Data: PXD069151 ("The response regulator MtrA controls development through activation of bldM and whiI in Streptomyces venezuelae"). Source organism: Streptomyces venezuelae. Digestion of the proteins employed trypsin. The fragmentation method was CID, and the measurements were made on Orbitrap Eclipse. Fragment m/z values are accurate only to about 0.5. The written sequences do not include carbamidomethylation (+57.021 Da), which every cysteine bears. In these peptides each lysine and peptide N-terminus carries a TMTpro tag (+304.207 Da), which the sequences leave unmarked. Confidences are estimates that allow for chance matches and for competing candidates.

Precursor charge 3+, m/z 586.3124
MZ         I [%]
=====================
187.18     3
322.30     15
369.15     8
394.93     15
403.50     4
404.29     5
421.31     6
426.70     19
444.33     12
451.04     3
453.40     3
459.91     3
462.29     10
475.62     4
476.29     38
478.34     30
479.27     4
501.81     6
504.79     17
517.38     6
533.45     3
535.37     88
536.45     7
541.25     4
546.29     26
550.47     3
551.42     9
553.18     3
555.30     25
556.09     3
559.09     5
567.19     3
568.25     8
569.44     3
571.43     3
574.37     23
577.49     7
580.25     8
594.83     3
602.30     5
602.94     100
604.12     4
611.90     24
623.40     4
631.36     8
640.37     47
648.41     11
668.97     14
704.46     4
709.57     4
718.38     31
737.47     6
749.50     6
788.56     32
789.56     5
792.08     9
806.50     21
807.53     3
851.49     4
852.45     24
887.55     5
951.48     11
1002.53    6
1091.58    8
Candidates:
1. VM[Oxidation]GEDVGTLGGVFR (99%)
Formula: C70[13C]7H126N18[15N]2O24S | Mass error: +0.2 ppm | Explained intensity: 73% | Precursor neutral mass: 1755.915 Da | Cleavage: one end was not made by the enzyme | Order not fixed by the main ion series: V1-M2, G3-E4
Peaks accounted for: y2 322.30; y8-H2O²⁺ 394.93; y3 421.31; y9-H2O²⁺ 444.33; y9²⁺ 453.40; b6²⁺ 476.29; y4 478.34; y4 M+1 479.27; b7²⁺ 504.79; y5-H2O 517.38; b2-H2O 533.45; y5 535.37; y5 M+1 536.45; b8-H2O²⁺ 546.29; b2 551.42; b8²⁺ 555.30; b9-H2O²⁺ 602.94; b9²⁺ 611.90; b10²⁺ 640.37; y6 648.41; b12²⁺ 718.38; b4 737.47; y7 749.50; b13²⁺ 792.08; y8 806.50; y8 M+1 807.53; b5 852.45; y9-H2O 887.55; b6 951.48; b8-H2O 1091.58